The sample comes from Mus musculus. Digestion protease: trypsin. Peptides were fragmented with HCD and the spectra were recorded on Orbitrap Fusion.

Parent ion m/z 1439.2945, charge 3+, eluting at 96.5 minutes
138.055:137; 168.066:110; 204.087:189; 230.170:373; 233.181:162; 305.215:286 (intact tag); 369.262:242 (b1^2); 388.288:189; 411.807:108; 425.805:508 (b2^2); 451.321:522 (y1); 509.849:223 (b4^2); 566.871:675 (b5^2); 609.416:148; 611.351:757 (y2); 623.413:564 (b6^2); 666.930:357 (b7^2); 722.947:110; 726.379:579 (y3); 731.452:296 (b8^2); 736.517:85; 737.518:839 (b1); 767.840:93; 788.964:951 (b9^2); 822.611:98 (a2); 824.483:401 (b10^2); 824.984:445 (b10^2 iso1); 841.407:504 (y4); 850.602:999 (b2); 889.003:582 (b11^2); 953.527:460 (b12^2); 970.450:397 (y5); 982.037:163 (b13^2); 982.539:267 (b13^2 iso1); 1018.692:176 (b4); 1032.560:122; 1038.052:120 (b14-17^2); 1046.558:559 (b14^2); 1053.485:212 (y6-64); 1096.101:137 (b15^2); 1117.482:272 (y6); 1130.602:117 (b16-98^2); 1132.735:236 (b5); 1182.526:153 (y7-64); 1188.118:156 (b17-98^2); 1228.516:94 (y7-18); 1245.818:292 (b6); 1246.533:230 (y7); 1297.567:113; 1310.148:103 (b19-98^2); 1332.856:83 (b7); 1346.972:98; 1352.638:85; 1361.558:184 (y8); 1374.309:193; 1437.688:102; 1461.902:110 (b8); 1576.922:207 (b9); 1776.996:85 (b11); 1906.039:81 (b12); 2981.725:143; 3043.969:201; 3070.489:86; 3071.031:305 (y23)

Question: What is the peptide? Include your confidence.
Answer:
1. (tmtpro)-K(tmtpro)LPANISEDAEEGEVS(ph)DEDS(ph)ADEM(ox)EDDC(cam)K(tmtpro) (near certain, 99%)

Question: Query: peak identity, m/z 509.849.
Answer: m/z 509.849 = b4^2; the first 4 residues (KLPA), charge 2+.

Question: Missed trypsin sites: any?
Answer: Yes, 1; the enzyme did not cut after K1.